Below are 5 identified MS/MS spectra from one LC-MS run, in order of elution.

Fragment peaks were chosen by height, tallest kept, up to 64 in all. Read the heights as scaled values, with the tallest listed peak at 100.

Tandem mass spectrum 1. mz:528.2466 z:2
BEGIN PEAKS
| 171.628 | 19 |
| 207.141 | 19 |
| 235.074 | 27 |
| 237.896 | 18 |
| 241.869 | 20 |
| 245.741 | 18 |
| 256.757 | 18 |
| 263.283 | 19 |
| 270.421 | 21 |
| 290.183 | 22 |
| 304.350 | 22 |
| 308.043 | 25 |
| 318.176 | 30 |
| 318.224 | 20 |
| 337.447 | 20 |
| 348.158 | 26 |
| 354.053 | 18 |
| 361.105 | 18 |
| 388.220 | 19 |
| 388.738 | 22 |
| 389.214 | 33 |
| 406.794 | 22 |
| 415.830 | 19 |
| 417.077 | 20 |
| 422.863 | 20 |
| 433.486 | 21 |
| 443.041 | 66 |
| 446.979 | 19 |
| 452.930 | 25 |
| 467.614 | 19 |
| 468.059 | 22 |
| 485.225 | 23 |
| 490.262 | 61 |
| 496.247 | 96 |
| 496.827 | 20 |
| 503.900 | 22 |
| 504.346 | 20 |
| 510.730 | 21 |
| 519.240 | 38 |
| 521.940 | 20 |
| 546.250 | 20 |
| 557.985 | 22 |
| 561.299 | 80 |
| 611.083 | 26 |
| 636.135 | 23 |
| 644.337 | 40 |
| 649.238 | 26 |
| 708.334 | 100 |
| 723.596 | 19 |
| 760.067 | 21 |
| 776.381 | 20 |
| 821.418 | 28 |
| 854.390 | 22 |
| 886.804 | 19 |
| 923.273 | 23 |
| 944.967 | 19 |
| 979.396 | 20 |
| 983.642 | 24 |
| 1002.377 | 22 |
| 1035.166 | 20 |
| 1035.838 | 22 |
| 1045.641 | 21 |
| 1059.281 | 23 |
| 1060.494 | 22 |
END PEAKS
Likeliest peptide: M[Oxidation]SIM[Oxidation]ATAGGGK (99%)
Peak labels:
BEGIN PEAKS
| 171.628 | 19 | n/a
| 207.141 | 19 | n/a
| 235.074 | 27 | b2
| 237.896 | 18 | n/a
| 241.869 | 20 | n/a
| 245.741 | 18 | n/a
| 256.757 | 18 | n/a
| 263.283 | 19 | n/a
| 270.421 | 21 | n/a
| 290.183 | 22 | n/a
| 304.350 | 22 | n/a
| 308.043 | 25 | n/a
| 318.176 | 30 | y4
| 318.224 | 20 | n/a
| 337.447 | 20 | n/a
| 348.158 | 26 | b3
| 354.053 | 18 | n/a
| 361.105 | 18 | n/a
| 388.220 | 19 | n/a
| 388.738 | 22 | n/a
| 389.214 | 33 | y5
| 406.794 | 22 | n/a
| 415.830 | 19 | n/a
| 417.077 | 20 | n/a
| 422.863 | 20 | n/a
| 433.486 | 21 | n/a
| 443.041 | 66 | n/a
| 446.979 | 19 | n/a
| 452.930 | 25 | n/a
| 467.614 | 19 | n/a
| 468.059 | 22 | n/a
| 485.225 | 23 | n/a
| 490.262 | 61 | y6
| 496.247 | 96 | prec-64^2+
| 496.827 | 20 | n/a
| 503.900 | 22 | n/a
| 504.346 | 20 | n/a
| 510.730 | 21 | n/a
| 519.240 | 38 | prec-18^2+
| 521.940 | 20 | n/a
| 546.250 | 20 | n/a
| 557.985 | 22 | n/a
| 561.299 | 80 | y7
| 611.083 | 26 | n/a
| 636.135 | 23 | n/a
| 644.337 | 40 | y8-64
| 649.238 | 26 | n/a
| 708.334 | 100 | y8
| 723.596 | 19 | n/a
| 760.067 | 21 | n/a
| 776.381 | 20 | n/a
| 821.418 | 28 | y9
| 854.390 | 22 | n/a
| 886.804 | 19 | n/a
| 923.273 | 23 | n/a
| 944.967 | 19 | n/a
| 979.396 | 20 | n/a
| 983.642 | 24 | n/a
| 1002.377 | 22 | n/a
| 1035.166 | 20 | n/a
| 1035.838 | 22 | n/a
| 1045.641 | 21 | n/a
| 1059.281 | 23 | n/a
| 1060.494 | 22 | n/a
END PEAKS

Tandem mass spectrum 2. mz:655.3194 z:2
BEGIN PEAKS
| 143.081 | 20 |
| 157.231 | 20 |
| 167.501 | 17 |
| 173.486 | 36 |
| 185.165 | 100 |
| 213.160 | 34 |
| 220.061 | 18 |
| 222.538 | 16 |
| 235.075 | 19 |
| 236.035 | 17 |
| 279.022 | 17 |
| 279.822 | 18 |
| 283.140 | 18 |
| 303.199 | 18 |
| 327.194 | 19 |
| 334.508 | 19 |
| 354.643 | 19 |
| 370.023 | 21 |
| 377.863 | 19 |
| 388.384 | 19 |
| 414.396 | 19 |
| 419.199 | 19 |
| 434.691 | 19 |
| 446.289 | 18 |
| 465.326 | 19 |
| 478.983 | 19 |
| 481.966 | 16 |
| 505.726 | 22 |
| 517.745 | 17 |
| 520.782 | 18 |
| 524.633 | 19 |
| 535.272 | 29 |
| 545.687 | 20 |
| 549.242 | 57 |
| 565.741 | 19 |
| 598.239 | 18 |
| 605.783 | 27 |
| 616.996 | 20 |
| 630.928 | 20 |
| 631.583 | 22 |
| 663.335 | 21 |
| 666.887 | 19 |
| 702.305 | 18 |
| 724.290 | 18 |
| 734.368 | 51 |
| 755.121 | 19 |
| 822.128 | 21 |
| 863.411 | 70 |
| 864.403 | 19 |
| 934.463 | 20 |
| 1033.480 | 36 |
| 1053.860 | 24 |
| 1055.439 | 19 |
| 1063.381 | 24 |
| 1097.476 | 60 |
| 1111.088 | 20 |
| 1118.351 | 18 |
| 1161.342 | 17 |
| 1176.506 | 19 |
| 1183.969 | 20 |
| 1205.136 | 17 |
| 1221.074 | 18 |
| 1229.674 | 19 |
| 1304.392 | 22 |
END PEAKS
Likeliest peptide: VLSM[Oxidation]EAQAESTK (99%)
Peak labels:
BEGIN PEAKS
| 143.081 | 20 | n/a
| 157.231 | 20 | n/a
| 167.501 | 17 | n/a
| 173.486 | 36 | n/a
| 185.165 | 100 | a2
| 213.160 | 34 | b2
| 220.061 | 18 | n/a
| 222.538 | 16 | n/a
| 235.075 | 19 | n/a
| 236.035 | 17 | n/a
| 279.022 | 17 | n/a
| 279.822 | 18 | n/a
| 283.140 | 18 | n/a
| 303.199 | 18 | n/a
| 327.194 | 19 | n/a
| 334.508 | 19 | n/a
| 354.643 | 19 | n/a
| 370.023 | 21 | n/a
| 377.863 | 19 | n/a
| 388.384 | 19 | n/a
| 414.396 | 19 | n/a
| 419.199 | 19 | n/a
| 434.691 | 19 | n/a
| 446.289 | 18 | n/a
| 465.326 | 19 | n/a
| 478.983 | 19 | n/a
| 481.966 | 16 | n/a
| 505.726 | 22 | y9^2+
| 517.745 | 17 | n/a
| 520.782 | 18 | n/a
| 524.633 | 19 | n/a
| 535.272 | 29 | y5
| 545.687 | 20 | n/a
| 549.242 | 57 | y10^2+
| 565.741 | 19 | n/a
| 598.239 | 18 | n/a
| 605.783 | 27 | y11^2+
| 616.996 | 20 | n/a
| 630.928 | 20 | n/a
| 631.583 | 22 | n/a
| 663.335 | 21 | y6
| 666.887 | 19 | n/a
| 702.305 | 18 | n/a
| 724.290 | 18 | n/a
| 734.368 | 51 | y7
| 755.121 | 19 | n/a
| 822.128 | 21 | n/a
| 863.411 | 70 | y8
| 864.403 | 19 | n/a
| 934.463 | 20 | n/a
| 1033.480 | 36 | y10-64
| 1053.860 | 24 | n/a
| 1055.439 | 19 | n/a
| 1063.381 | 24 | n/a
| 1097.476 | 60 | y10
| 1111.088 | 20 | n/a
| 1118.351 | 18 | n/a
| 1161.342 | 17 | n/a
| 1176.506 | 19 | n/a
| 1183.969 | 20 | n/a
| 1205.136 | 17 | n/a
| 1221.074 | 18 | n/a
| 1229.674 | 19 | n/a
| 1304.392 | 22 | n/a
END PEAKS

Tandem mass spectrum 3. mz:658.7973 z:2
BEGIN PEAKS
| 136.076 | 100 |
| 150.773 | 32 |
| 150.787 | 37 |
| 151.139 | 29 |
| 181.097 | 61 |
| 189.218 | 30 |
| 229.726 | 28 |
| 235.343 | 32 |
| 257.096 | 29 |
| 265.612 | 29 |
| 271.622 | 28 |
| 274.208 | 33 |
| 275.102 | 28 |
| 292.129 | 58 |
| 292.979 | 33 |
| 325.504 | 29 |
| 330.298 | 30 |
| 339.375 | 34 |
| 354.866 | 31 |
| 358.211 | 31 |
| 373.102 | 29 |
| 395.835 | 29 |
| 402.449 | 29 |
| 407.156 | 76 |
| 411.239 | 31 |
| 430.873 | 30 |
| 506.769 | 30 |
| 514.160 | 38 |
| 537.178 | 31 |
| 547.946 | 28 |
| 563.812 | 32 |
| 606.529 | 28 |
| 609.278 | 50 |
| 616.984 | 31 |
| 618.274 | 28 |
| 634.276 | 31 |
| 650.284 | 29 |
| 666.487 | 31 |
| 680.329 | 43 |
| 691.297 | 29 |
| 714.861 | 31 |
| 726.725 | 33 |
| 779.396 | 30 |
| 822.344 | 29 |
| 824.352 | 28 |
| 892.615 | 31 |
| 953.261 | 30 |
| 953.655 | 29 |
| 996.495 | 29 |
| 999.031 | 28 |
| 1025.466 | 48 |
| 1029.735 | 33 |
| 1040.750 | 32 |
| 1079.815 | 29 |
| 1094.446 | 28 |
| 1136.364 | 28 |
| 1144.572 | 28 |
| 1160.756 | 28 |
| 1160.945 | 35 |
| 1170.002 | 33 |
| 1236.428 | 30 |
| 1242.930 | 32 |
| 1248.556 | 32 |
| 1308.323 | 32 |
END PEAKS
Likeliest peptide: YQDMVEEM[Oxidation]KK (90%)
Peak labels:
BEGIN PEAKS
| 136.076 | 100 | imm(Y)
| 150.773 | 32 | n/a
| 150.787 | 37 | n/a
| 151.139 | 29 | n/a
| 181.097 | 61 | n/a
| 189.218 | 30 | n/a
| 229.726 | 28 | n/a
| 235.343 | 32 | n/a
| 257.096 | 29 | n/a
| 265.612 | 29 | n/a
| 271.622 | 28 | n/a
| 274.208 | 33 | n/a
| 275.102 | 28 | b2-17
| 292.129 | 58 | b2
| 292.979 | 33 | n/a
| 325.504 | 29 | n/a
| 330.298 | 30 | n/a
| 339.375 | 34 | n/a
| 354.866 | 31 | n/a
| 358.211 | 31 | n/a
| 373.102 | 29 | n/a
| 395.835 | 29 | n/a
| 402.449 | 29 | n/a
| 407.156 | 76 | b3
| 411.239 | 31 | n/a
| 430.873 | 30 | n/a
| 506.769 | 30 | n/a
| 514.160 | 38 | n/a
| 537.178 | 31 | n/a
| 547.946 | 28 | n/a
| 563.812 | 32 | n/a
| 606.529 | 28 | n/a
| 609.278 | 50 | n/a
| 616.984 | 31 | n/a
| 618.274 | 28 | n/a
| 634.276 | 31 | n/a
| 650.284 | 29 | prec-17^2+
| 666.487 | 31 | n/a
| 680.329 | 43 | y5
| 691.297 | 29 | n/a
| 714.861 | 31 | n/a
| 726.725 | 33 | n/a
| 779.396 | 30 | y6
| 822.344 | 29 | n/a
| 824.352 | 28 | n/a
| 892.615 | 31 | n/a
| 953.261 | 30 | n/a
| 953.655 | 29 | n/a
| 996.495 | 29 | n/a
| 999.031 | 28 | n/a
| 1025.466 | 48 | y8
| 1029.735 | 33 | n/a
| 1040.750 | 32 | n/a
| 1079.815 | 29 | n/a
| 1094.446 | 28 | n/a
| 1136.364 | 28 | n/a
| 1144.572 | 28 | n/a
| 1160.756 | 28 | n/a
| 1160.945 | 35 | n/a
| 1170.002 | 33 | n/a
| 1236.428 | 30 | n/a
| 1242.930 | 32 | n/a
| 1248.556 | 32 | n/a
| 1308.323 | 32 | n/a
END PEAKS

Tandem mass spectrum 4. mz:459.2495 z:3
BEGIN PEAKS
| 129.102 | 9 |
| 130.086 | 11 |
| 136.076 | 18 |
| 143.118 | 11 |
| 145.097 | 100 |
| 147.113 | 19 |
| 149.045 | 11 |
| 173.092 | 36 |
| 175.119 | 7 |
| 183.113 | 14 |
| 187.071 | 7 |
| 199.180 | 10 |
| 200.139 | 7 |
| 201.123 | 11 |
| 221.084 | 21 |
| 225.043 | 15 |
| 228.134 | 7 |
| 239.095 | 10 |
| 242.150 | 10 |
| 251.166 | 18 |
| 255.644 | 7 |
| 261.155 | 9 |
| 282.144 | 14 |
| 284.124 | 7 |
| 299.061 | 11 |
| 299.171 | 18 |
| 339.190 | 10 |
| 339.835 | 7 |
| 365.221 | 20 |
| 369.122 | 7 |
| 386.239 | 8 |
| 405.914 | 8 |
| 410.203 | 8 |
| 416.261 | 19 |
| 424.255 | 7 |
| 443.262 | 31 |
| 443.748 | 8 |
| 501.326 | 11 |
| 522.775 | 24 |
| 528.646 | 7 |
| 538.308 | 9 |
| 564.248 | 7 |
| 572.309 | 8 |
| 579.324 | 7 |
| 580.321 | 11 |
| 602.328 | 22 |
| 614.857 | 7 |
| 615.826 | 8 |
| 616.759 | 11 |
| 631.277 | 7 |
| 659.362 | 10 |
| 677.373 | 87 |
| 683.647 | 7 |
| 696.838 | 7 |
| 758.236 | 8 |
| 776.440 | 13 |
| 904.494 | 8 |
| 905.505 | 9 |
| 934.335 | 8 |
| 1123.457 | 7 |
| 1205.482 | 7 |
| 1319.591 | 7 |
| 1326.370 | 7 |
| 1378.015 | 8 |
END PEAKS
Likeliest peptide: TAEGLQVPHGPAAK (99%)
Peak labels:
BEGIN PEAKS
| 129.102 | 9 | y1-18
| 130.086 | 11 | y1-17
| 136.076 | 18 | n/a
| 143.118 | 11 | n/a
| 145.097 | 100 | y3^2+
| 147.113 | 19 | y1
| 149.045 | 11 | n/a
| 173.092 | 36 | b2
| 175.119 | 7 | n/a
| 183.113 | 14 | n/a
| 187.071 | 7 | internal-EG
| 199.180 | 10 | n/a
| 200.139 | 7 | y2-18
| 201.123 | 11 | y2-17
| 221.084 | 21 | n/a
| 225.043 | 15 | n/a
| 228.134 | 7 | internal-QV
| 239.095 | 10 | n/a
| 242.150 | 10 | internal-LQ
| 251.166 | 18 | n/a
| 255.644 | 7 | n/a
| 261.155 | 9 | n/a
| 282.144 | 14 | n/a
| 284.124 | 7 | b3-18
| 299.061 | 11 | n/a
| 299.171 | 18 | internal-GLQ
| 339.190 | 10 | y7^2+
| 339.835 | 7 | n/a
| 365.221 | 20 | n/a
| 369.122 | 7 | n/a
| 386.239 | 8 | y4
| 405.914 | 8 | n/a
| 410.203 | 8 | n/a
| 416.261 | 19 | n/a
| 424.255 | 7 | n/a
| 443.262 | 31 | y5
| 443.748 | 8 | n/a
| 501.326 | 11 | n/a
| 522.775 | 24 | n/a
| 528.646 | 7 | n/a
| 538.308 | 9 | n/a
| 564.248 | 7 | n/a
| 572.309 | 8 | n/a
| 579.324 | 7 | n/a
| 580.321 | 11 | y6
| 602.328 | 22 | y12^2+
| 614.857 | 7 | n/a
| 615.826 | 8 | n/a
| 616.759 | 11 | n/a
| 631.277 | 7 | n/a
| 659.362 | 10 | n/a
| 677.373 | 87 | y7
| 683.647 | 7 | n/a
| 696.838 | 7 | n/a
| 758.236 | 8 | n/a
| 776.440 | 13 | y8
| 904.494 | 8 | y9
| 905.505 | 9 | y9 isotope
| 934.335 | 8 | n/a
| 1123.457 | 7 | n/a
| 1205.482 | 7 | n/a
| 1319.591 | 7 | n/a
| 1326.370 | 7 | n/a
| 1378.015 | 8 | n/a
END PEAKS

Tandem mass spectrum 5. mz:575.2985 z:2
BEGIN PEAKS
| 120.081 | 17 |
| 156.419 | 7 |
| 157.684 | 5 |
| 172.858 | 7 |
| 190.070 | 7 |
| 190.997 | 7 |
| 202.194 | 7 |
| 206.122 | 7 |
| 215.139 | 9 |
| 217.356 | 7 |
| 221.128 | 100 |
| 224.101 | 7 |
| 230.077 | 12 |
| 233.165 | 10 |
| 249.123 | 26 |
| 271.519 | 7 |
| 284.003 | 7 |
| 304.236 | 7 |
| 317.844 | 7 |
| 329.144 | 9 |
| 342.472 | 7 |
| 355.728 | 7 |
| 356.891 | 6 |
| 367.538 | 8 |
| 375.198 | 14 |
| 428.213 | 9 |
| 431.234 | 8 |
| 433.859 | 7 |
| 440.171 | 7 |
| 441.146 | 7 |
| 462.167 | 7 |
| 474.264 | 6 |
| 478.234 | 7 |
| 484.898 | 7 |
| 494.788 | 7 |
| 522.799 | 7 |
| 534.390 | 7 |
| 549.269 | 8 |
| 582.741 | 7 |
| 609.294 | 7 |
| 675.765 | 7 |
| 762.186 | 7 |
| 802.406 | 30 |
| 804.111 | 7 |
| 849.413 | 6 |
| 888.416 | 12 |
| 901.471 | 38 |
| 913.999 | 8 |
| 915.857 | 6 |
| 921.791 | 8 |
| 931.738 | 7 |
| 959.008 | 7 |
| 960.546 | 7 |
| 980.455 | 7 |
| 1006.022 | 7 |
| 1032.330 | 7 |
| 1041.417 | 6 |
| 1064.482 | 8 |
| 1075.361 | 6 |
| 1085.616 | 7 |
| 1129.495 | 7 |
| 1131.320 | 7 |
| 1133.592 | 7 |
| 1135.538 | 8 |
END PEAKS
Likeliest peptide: TFVDNVVNNK (90%)
Peak labels:
BEGIN PEAKS
| 120.081 | 17 | imm(F)
| 156.419 | 7 | n/a
| 157.684 | 5 | n/a
| 172.858 | 7 | n/a
| 190.070 | 7 | n/a
| 190.997 | 7 | n/a
| 202.194 | 7 | n/a
| 206.122 | 7 | n/a
| 215.139 | 9 | n/a
| 217.356 | 7 | n/a
| 221.128 | 100 | a2
| 224.101 | 7 | n/a
| 230.077 | 12 | n/a
| 233.165 | 10 | n/a
| 249.123 | 26 | b2
| 271.519 | 7 | n/a
| 284.003 | 7 | n/a
| 304.236 | 7 | n/a
| 317.844 | 7 | n/a
| 329.144 | 9 | internal-VDN
| 342.472 | 7 | n/a
| 355.728 | 7 | n/a
| 356.891 | 6 | n/a
| 367.538 | 8 | n/a
| 375.198 | 14 | y3
| 428.213 | 9 | internal-VDNV
| 431.234 | 8 | n/a
| 433.859 | 7 | n/a
| 440.171 | 7 | n/a
| 441.146 | 7 | n/a
| 462.167 | 7 | n/a
| 474.264 | 6 | y4
| 478.234 | 7 | n/a
| 484.898 | 7 | n/a
| 494.788 | 7 | n/a
| 522.799 | 7 | n/a
| 534.390 | 7 | n/a
| 549.269 | 8 | n/a
| 582.741 | 7 | n/a
| 609.294 | 7 | n/a
| 675.765 | 7 | n/a
| 762.186 | 7 | n/a
| 802.406 | 30 | y7
| 804.111 | 7 | n/a
| 849.413 | 6 | n/a
| 888.416 | 12 | n/a
| 901.471 | 38 | y8
| 913.999 | 8 | n/a
| 915.857 | 6 | n/a
| 921.791 | 8 | n/a
| 931.738 | 7 | n/a
| 959.008 | 7 | n/a
| 960.546 | 7 | n/a
| 980.455 | 7 | n/a
| 1006.022 | 7 | n/a
| 1032.330 | 7 | n/a
| 1041.417 | 6 | n/a
| 1064.482 | 8 | n/a
| 1075.361 | 6 | n/a
| 1085.616 | 7 | n/a
| 1129.495 | 7 | n/a
| 1131.320 | 7 | n/a
| 1133.592 | 7 | n/a
| 1135.538 | 8 | n/a
END PEAKS

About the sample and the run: The sample was prepared from Chlamydomonas reinhardtii. Recorded for this sample: material: soluble secretome of mating gametes; extract: SDS-PAGE gel slice, tryptic digest. Protease for the digest: trypsin. MS used: Orbitrap Fusion.